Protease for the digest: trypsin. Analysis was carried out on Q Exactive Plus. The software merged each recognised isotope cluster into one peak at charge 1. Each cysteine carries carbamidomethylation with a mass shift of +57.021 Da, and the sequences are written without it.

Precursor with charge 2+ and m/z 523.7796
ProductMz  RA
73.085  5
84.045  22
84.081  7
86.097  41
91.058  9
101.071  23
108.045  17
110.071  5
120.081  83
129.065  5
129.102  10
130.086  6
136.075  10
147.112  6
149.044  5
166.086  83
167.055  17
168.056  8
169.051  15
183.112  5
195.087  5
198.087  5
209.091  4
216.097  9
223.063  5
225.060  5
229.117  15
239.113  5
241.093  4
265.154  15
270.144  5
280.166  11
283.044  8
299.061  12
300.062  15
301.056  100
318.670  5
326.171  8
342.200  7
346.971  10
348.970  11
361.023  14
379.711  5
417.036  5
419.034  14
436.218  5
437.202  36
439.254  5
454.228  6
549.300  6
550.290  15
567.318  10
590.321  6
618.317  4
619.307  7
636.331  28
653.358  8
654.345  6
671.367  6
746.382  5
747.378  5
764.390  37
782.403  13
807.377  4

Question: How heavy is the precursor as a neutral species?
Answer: Neutral mass: 1045.545 Da; formula: (m/z − 1.00728) × 2.

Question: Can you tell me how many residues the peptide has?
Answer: It contains 9 residues.

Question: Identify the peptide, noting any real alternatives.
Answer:
- QPVELSQVF | secure

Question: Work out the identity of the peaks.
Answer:
| m/z | ion |
|---|---|
| 166.086 | y1 |
| 265.154 | y2 |
| 454.228 | b4 |
| 567.318 | b5 |
| 654.345 | b6 |
| 782.403 | b7 |
| 209.091 | b2-NH3 |
| 436.218 | b4-H2O |
| 437.202 | b4-NH3 |
| 549.300 | b5-H2O |
| 550.290 | b5-NH3 |
| 636.331 | b6-H2O |
| 764.390 | b7-H2O |
| 101.071 | a1 |
| 198.087 | internal SQ-H2O |
| 216.097 | internal SQ |
| 229.117 | internal VE |
| 326.171 | internal PVE |
| 342.200 | internal VEL |
| 439.254 | internal PVEL |
| 84.045 | imm(E-H2O) |
| 86.097 | imm(L/I) |
| 120.081 | imm(F) |

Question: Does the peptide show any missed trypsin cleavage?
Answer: Missed sites: 0.

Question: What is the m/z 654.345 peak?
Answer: Ion: b6. m/z: 654.345. Corresponds to the first 6 residues (QPVELS), charge 1+.

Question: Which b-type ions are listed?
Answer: b4, b5, b6 and b7.